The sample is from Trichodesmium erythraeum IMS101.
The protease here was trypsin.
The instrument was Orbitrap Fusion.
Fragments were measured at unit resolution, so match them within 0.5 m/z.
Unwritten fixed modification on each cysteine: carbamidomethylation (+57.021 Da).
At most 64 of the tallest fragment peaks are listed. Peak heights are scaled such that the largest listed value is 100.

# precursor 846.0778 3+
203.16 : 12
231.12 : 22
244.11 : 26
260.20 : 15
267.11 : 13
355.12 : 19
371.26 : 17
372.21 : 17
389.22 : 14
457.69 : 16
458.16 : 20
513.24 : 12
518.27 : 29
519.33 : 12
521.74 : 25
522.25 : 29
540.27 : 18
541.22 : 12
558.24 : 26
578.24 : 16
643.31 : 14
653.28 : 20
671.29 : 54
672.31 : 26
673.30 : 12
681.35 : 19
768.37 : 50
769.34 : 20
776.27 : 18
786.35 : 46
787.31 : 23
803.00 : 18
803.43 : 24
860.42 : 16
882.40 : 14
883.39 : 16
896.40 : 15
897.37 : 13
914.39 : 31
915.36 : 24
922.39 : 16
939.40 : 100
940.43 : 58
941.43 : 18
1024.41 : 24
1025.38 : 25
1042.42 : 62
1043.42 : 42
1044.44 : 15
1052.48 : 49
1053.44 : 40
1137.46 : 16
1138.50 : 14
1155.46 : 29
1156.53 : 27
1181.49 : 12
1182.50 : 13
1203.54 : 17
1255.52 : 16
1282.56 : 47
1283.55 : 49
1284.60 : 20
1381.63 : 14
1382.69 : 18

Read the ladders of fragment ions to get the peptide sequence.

The neutral mass of the precursor (m/z 846.0778, 3+) is 2535.212 Da.

y series, read from the C-terminus, starting from water plus a proton (19.018):
y2 260.20: +241.18 = tentatively K/Q + L/I, order unknown
y3 389.22: +129.02 = E
y4 518.27: +129.05 = E
y5 681.35: +163.08 = Y
y6 768.37: +87.02 = S
y7 882.40: +114.03 = N
y8 939.40: +57.00 = G
y9 1052.48: +113.08 = L/I
y10 1181.49: +129.01 = E
y11 1282.56: +101.07 = T
y12 1381.63: +99.07 = V
From the final y ion to the whole peptide (MH+): 1154.59 = a gap of unknown composition

Start at 1.007 (a proton) and follow the b series from the N-terminus:
b2 267.11: +266.10 = tentatively E + H, order unknown
b(n) 558.24: +291.13 = tentatively C(+57.02) + M, or K/Q + Y, order unknown
b(n) 671.29: +113.05 = L/I
b(n) 786.35: +115.06 = D
b(n) 914.39: +128.04 = K/Q
b(n) 1042.42: +128.03 = K/Q
b(n) 1155.46: +113.04 = L/I

These singly charged ions give only part of the sequence: <gap 266.10><gap 291.13>LD(K/Q)(K/Q)LVTELGNSYEE<gap 241.18>. L is written for L/I.

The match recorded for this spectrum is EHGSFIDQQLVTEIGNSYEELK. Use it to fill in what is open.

Gap 266.10 -> EH (266.102)
Gap 291.13 -> GSF (291.122)
Gap 241.18 -> LK (241.179)
Peptide mass: 2535.213 Da (calculated).

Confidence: confident
Labelled peaks: 260.20 = y2, 389.22 = y3, 518.27 = y4, 681.35 = y5, 768.37 = y6, 882.40 = y7, 939.40 = y8, 1052.48 = y9, 1181.49 = y10, 1282.56 = y11, 1381.63 = y12, 267.11 = b2, 558.24 = b5, 671.29 = b6, 786.35 = b7, 914.39 = b8, 458.16 = b8²⁺, 1042.42 = b9, 521.74 = b9²⁺, 1155.46 = b10, 578.24 = b10²⁺, 371.26 = y3-H2O, 922.39 = y8-NH3, 540.27 = b5-H2O, 653.28 = b6-H2O, 896.40 = b8-H2O, 1024.41 = b9-H2O, 1025.38 = b9-NH3, 1137.46 = b10-H2O, 643.31 = a6, 803.00 = y14-H2O²⁺ or y21³⁺, 519.33 = y4 13C, 672.31 = b6 13C, 769.34 = y6 13C, 787.31 = b7 13C, 940.43 = y8 13C, 1043.42 = b9 13C, 1053.44 = y9 13C